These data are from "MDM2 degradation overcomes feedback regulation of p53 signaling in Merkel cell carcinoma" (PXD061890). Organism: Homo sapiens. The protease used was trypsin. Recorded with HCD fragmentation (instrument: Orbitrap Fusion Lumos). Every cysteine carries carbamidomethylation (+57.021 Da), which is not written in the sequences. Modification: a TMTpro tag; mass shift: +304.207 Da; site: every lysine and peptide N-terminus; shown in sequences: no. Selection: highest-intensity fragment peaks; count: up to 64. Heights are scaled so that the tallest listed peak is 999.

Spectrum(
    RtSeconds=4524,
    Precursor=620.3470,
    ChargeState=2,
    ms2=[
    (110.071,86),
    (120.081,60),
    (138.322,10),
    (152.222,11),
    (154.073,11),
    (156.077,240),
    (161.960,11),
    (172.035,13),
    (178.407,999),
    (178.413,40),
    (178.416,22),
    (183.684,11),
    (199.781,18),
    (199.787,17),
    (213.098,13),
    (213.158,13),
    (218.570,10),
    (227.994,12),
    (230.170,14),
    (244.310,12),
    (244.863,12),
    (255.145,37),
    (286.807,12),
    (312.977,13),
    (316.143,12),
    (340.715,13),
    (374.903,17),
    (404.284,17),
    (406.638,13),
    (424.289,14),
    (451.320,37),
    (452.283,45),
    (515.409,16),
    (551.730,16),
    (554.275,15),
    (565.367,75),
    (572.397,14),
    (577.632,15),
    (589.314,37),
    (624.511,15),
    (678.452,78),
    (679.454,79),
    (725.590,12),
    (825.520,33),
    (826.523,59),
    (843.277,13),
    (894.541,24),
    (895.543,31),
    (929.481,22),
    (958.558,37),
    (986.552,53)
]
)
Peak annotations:
m/z 156.077: y1
m/z 255.145: y2
m/z 452.283: b1
m/z 565.367: b2
m/z 678.452: b3
m/z 825.520: b4
m/z 424.289: a1
m/z 110.071: imm. H
m/z 120.081: imm. F
Matches:
1. FLLFCVH (confidence 0.99)
Mods: only the fixed ones | Monoisotopic mass: 1238.6806 Da | Mass error: -1.0 ppm | Matched intensity: 27% | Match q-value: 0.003 | Precursor neutral mass: 1238.679 Da | Peptide ends: one end was not made by the enzyme | Residues the ladder does not order: none